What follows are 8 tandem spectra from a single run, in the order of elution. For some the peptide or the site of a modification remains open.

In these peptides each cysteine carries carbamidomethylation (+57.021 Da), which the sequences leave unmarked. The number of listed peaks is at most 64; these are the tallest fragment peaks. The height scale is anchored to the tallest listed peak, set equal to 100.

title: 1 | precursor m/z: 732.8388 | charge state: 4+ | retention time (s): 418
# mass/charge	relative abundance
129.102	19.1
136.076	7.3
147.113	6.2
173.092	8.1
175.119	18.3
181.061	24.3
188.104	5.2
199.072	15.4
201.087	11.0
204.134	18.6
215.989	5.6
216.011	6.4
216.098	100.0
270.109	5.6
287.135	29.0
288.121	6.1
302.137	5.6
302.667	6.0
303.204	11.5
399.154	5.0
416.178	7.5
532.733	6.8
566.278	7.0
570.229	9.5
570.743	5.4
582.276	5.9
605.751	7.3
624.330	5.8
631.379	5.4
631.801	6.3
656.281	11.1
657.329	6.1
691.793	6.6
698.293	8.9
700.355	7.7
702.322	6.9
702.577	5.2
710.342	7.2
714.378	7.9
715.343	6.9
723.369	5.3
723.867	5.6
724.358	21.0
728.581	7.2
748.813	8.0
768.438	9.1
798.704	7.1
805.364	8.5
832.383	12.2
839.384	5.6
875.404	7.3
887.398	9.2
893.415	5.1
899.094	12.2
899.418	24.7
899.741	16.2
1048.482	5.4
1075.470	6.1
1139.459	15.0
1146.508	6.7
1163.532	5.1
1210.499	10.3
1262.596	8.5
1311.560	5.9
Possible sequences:
1) SQAETGEIKGHYLNATAGTCEEM(+15.99)MKR [30%]
2) SQAETGEIKGHYLNATAGTCEEMM(+15.99)KR [30%]
3) none of these [40%]
The site of the modification is ambiguous.
Peaks accounted for for the leading candidate: immonium Y 136.08, internal AT 173.09, y1 175.12, a2 188.10, b2-NH3 199.07, internal AE 201.09, b2 216.10, b3-NH3 270.11, b3 287.14, internal ETG 288.12, internal AET 302.14, b4-NH3 399.15, b4 416.18, y9-H2O(2+) 570.23, y10-H2O(2+) 605.75, y11-H2O(2+) 656.28, y12-H2O(2+) 691.79, y5 710.34, precursor-NH3(4+) 728.58, y13-H2O(2+) 748.81, y14-H2O(2+) 805.36, y6 839.38, y15-NH3(2+) 887.40, y18-NH3(2+) 1048.48, y9-H2O 1139.46, y10-H2O 1210.50, y11-H2O 1311.56
Further peaks fit a co-eluting peptide: MSGGDHIHAGTVVGK [z=2] - y1 147.11, y2 204.13, y3 303.20, y7 631.38, b7 698.29, y8 768.44, b12 1163.53, b13 1262.60

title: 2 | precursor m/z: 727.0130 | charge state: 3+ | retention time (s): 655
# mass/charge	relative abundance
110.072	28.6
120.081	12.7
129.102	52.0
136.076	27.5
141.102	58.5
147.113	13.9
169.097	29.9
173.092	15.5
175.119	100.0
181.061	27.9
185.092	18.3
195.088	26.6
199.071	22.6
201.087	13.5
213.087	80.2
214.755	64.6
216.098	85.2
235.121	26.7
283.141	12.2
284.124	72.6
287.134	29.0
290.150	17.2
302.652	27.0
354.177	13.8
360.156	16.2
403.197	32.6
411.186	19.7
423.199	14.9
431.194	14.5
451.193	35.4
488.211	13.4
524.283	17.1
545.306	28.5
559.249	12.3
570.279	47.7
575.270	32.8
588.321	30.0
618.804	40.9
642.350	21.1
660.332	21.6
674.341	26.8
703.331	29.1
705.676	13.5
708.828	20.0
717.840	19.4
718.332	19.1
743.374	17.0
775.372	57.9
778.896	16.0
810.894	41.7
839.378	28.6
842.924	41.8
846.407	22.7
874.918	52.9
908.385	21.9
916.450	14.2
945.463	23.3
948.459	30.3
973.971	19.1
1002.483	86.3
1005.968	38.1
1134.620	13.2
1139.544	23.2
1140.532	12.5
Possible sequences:
1) APDFGAASDGDGDRNM(+15.99)IIGKR [90%]
Precursor error: +2.2 ppm
Cleavages seen: 10 of 20
Protein: phosphoglucomutase (alpha-D-glucose-1,6-bisphosphate-dependent) (LOC100838190, A0A0Q3JDL9)
Protein's organism: Brachypodium distachyon
Stretches of unproven order: S8-D9, G10-D11, G12-K20
Peaks accounted for: immonium F 120.08, a2 141.10, b2 169.10, y1 175.12, b3 284.12, internal GAAS 287.13, internal PDF 360.16, a4 403.20, b4 431.19, b5 488.21, b6 559.25, y10(2+) 588.32, y12(2+) 674.34, y20(3+) 703.33, precursor-CH4SO(3+) 705.68, y14-CH4SO(2+) 743.37, y14(2+) 775.37, y15-CH4SO(2+) 778.90, y15(2+) 810.89, y17-CH4SO(2+) 842.92, y16(2+) 846.41, y17(2+) 874.92, y18-CH4SO(2+) 916.45, y18(2+) 948.46, y19-CH4SO(2+) 973.97, y19(2+) 1005.97

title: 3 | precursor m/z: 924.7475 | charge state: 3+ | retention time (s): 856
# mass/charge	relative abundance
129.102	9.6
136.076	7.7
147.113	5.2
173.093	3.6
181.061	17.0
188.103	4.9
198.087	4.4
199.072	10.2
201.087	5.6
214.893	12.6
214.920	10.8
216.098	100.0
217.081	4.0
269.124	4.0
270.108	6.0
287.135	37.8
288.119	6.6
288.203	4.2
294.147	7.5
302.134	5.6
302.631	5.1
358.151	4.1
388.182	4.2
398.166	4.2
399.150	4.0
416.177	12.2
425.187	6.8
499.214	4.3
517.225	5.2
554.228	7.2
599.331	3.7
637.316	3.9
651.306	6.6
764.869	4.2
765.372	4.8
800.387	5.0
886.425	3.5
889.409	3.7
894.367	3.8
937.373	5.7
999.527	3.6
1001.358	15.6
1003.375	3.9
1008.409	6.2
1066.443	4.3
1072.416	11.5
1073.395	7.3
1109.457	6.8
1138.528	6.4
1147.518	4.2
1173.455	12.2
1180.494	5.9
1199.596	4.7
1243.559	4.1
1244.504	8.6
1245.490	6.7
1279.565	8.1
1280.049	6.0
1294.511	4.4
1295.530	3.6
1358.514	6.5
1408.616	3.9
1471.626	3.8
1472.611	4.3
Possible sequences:
1) SQAETGEIKGHYLNATAGTCEEMM(+15.99)K [90%]
2) SQAETGEIKGHYLNATAGTCEEM(+15.99)MK [5%]
The site of the modification is ambiguous.
Precursor error: +0.2 ppm
Cleavages seen: 15 of 24
Stretches of unproven order: S1-Q2, G6-H11, G18-E21
Peaks accounted for for the leading candidate: y1-H2O 129.10, immonium Y 136.08, y1 147.11, internal AT 173.09, a2 188.10, b2-H2O 198.09, b2-NH3 199.07, internal AE 201.09, b2 216.10, b3-H2O 269.12, b3-NH3 270.11, b3 287.14, internal ETG 288.12, y2 294.15, internal AET 302.13, internal GHY 358.15, a4 388.18, b4-H2O 398.17, b4-NH3 399.15, b4 416.18, y3 425.19, b5-H2O 499.21, b5 517.23, y4 554.23, b12(2+) 651.31, b14(2+) 764.87, b14(2+) M+1 765.37, b15(2+) 800.39, b17(2+) 886.43, y8-CH4SO 937.37, y8 1001.36, y9-CH4SO 1008.41, y9 1072.42, y10-CH4SO 1109.46, b11 1138.53, y10 1173.46, y11-CH4SO 1180.49, y22(2+) 1243.56, y11 1244.50, y12 1358.51, y13 1471.63

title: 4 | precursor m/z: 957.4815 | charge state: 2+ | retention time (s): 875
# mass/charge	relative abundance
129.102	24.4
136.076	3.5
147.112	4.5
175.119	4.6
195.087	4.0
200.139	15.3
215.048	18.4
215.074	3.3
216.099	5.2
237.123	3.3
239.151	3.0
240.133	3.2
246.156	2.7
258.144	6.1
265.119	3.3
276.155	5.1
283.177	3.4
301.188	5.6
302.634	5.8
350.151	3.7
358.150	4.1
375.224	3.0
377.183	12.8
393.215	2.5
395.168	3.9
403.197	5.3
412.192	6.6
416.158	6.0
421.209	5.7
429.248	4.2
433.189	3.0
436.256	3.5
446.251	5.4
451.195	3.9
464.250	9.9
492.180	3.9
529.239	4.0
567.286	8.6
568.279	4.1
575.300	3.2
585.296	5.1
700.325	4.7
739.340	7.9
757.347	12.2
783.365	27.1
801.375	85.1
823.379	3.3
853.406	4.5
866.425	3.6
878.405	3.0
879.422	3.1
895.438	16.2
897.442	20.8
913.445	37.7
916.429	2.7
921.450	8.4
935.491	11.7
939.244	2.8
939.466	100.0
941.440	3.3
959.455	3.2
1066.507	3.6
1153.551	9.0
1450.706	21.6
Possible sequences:
1) AKTYPTVSAEYQEAVEK [99%]
Precursor error: +3.5 ppm
Cleavages seen: 9 of 16
Protein: L-ascorbate peroxidase (LOC100838031, I1H6P1)
Protein's organism: Brachypodium distachyon
Stretches of unproven order: A1-K2, P5-S8, A9-E10, Y11-Q12, E13-A14
Peaks accounted for: y1-H2O 129.10, immonium Y 136.08, y1 147.11, b2 200.14, y2-H2O 258.14, y2 276.16, b3-H2O 283.18, b3 301.19, y3 375.22, internal KTY 393.22, a4 436.26, b4 464.25, y5 575.30, y7 866.43, y16-NH3(2+) 913.45, y9 1066.51, y13 1450.71

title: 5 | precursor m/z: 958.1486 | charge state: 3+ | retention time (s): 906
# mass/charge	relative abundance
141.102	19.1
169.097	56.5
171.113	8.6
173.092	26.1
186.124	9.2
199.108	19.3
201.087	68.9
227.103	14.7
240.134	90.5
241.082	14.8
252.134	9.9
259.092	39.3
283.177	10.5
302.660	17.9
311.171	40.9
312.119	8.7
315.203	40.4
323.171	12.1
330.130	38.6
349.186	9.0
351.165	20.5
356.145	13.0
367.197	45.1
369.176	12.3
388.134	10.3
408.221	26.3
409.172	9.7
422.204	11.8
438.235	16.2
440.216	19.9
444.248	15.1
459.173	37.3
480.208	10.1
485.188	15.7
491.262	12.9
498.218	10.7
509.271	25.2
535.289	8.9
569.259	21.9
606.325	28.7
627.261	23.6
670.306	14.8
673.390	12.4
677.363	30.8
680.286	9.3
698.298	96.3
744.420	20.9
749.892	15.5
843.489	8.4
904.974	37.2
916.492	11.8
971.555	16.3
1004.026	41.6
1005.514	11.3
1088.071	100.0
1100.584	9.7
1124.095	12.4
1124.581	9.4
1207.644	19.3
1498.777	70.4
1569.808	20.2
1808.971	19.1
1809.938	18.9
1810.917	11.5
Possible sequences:
1) AEEEPAAPAPTPAAAPETAEGAVATKEPAK [99%]
Precursor error: +3.5 ppm
Cleavages seen: 16 of 29
Protein: Uncharacterized protein (LOC100824270, I1GUX0)
Protein's organism: Brachypodium distachyon
Stretches of unproven order: A1-E2, P5-A6, P8-A9, P10-T11, P12-A14, P16-A19, G21-A22, T25-K26, P28-K30
Peaks accounted for: internal PA-CO 141.10, internal PA 169.10, internal AV 171.11, a2 173.09, internal PT 199.11, b2 201.09, internal EP 227.10, internal PAA 240.13, internal EE-H2O 241.08, internal EE 259.09, internal AAPA 311.17, b3-H2O 312.12, y3 315.20, b3 330.13, internal EEP 356.15, internal PAPT 367.20, internal EPAA 369.18, internal EEE 388.13, internal PAAPA 408.22, internal PTPAA 438.24, y4 444.25, b4 459.17, internal EEEP 485.19, internal PTPAAA 509.27, internal PAPTPA 535.29, b6 627.26, a7 670.31, y6 673.39, b7-H2O 680.29, b7 698.30, y7 744.42, y15(2+) 749.89, y8 843.49, y19(2+) 904.97, y10 971.56, y21(2+) 1004.03, y23(2+) 1088.07, y11 1100.58, y26(2+) 1207.64, y15 1498.78, y16 1569.81

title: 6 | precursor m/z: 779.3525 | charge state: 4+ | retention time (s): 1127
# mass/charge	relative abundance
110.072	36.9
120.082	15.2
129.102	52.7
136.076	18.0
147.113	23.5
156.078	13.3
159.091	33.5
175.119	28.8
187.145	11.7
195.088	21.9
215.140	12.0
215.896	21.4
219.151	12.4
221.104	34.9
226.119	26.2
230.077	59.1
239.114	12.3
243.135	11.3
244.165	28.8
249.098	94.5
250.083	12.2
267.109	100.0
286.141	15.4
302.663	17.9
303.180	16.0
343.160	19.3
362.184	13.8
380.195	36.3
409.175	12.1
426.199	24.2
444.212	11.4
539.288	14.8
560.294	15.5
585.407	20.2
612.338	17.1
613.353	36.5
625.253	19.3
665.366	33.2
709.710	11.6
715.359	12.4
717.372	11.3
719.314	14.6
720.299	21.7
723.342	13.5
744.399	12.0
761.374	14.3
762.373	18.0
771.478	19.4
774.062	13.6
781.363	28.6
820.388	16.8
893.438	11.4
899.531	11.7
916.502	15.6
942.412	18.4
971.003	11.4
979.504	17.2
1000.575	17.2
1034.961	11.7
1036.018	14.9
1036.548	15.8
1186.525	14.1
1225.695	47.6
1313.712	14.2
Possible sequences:
1) DNLTLWTSDNADEGGDEIKEASKPEGEGH [90%]
Precursor error: +3.6 ppm
Cleavages seen: 9 of 28
Protein: GF14a protein (GF14a, I1GP65)
Protein's organism: Brachypodium distachyon
Stretches of unproven order: D1-N2, L5-W6, T7-D9, N10-A11, D12-E13, G14-K23, P24-G28
Peaks accounted for: immonium H 110.07, y1 156.08, immonium W 159.09, y2-H2O 195.09, b2 230.08, b3 343.16, b4-H2O 426.20, b4 444.21, b5-H2O 539.29, y6 625.25, y16(2+) 820.39, y18(2+) 942.41, y20(2+) 1034.96, y23(2+) 1186.53
Further peaks fit a co-eluting peptide: EHLTETYHTPQTQADIALLR [z=3] - y1 175.12, b2 267.11, b3 380.20, y5 585.41, y7 771.48, y8 899.53, y11 1225.70

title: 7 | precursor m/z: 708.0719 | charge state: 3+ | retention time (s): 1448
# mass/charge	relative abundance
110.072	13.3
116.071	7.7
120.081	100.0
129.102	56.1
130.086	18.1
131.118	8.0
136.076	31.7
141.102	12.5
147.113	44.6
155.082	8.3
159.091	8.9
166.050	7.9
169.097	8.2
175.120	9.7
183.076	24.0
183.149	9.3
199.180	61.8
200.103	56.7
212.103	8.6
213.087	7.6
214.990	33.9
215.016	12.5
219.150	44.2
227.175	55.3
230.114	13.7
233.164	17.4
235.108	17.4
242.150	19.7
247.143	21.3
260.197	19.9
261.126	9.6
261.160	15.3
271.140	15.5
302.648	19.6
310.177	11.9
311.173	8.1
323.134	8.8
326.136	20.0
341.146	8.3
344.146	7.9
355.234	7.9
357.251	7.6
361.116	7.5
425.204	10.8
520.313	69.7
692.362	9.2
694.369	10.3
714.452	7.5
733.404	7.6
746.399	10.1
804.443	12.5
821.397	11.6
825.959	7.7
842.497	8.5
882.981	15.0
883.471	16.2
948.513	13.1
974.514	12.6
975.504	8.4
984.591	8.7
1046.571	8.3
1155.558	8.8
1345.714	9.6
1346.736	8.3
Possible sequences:
1) LLLQVAGHKDLLEGDPYLK [90%]
Precursor error: +4.9 ppm
Cleavages seen: 6 of 18
Protein: phosphoenolpyruvate carboxylase (LOC100845336, I1IPB7)
Protein's organism: Brachypodium distachyon
Stretches of unproven order: L3-L12, G14-D15, P16-Y17
Peaks accounted for: immonium H 110.07, y1-H2O 129.10, y1-NH3 130.09, immonium Y 136.08, y1 147.11, a2 199.18, b2 227.18, y2 260.20, internal LLQ 355.23, y4 520.31, y6 692.36, y7 821.40, y17(2+) 948.51

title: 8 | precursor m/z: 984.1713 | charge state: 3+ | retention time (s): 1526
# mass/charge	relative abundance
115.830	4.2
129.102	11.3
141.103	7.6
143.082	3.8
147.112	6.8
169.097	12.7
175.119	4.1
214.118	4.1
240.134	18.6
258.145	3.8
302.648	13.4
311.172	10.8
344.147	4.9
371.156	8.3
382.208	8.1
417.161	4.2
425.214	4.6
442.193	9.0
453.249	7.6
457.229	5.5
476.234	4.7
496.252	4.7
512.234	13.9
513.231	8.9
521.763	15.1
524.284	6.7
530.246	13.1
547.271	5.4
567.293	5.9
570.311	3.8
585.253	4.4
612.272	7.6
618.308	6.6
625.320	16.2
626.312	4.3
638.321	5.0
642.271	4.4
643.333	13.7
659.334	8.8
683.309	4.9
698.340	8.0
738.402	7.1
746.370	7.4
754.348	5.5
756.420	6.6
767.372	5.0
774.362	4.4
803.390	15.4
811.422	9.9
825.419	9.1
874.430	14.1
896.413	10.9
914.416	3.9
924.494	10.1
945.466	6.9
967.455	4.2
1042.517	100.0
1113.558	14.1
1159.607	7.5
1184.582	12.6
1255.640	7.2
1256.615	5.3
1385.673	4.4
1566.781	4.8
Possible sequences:
1) SVDDLILSVGSGGGGAPAAAAAAPAAGGAAAAEEK [99%]
Precursor error: +8.2 ppm
Cleavages seen: 17 of 34
Protein: 60S acidic ribosomal protein P1 (LOC100839013, I1I0I0)
Protein's organism: Brachypodium distachyon
Stretches of unproven order: S1-D4, S8-A16, P17-A20, G28-A29, A32-E34
Peaks accounted for: y1-H2O 129.10, internal AA 143.08, y1 147.11, b2-H2O 169.10, internal AAA 214.12, internal APA 240.13, y2-H2O 258.15, internal APAA 311.17, internal DDL 344.15, internal PAAAA 382.21, b4 417.16, internal PAAGGA 425.21, internal PAAAAA 453.25, internal DDLI 457.23, y4 476.23, b5-H2O 512.23, y12(2+) 521.76, b5 530.25, y5 547.27, y6 618.31, b6-H2O 625.32, b6 643.33, b7-H2O 738.40, y8 746.37, b7 756.42, y9 803.39, y10 874.43, b9-H2O 924.49, y11 945.47, y12 1042.52, y13 1113.56, y14 1184.58, y15 1255.64, b16 1385.67

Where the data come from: Species of origin: Brachypodium distachyon. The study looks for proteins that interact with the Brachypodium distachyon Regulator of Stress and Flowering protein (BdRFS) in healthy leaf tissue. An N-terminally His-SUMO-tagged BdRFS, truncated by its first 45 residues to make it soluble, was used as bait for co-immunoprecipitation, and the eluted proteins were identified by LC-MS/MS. Co-IP eluates run briefly on 12.5% SDS-PAGE, excised as single band, reduced, alkylated, in-gel trypsin digested; nanoLC on C18 PepMap 25 cm, 30 min gradient; Q Exactive HF-X top-15 DDA with HCD. Conditions of this sample: material: leaf; health: healthy; extract: co-immunoprecipitation eluate, in-gel trypsin digest. Cleavage enzyme: trypsin. These are HCD spectra.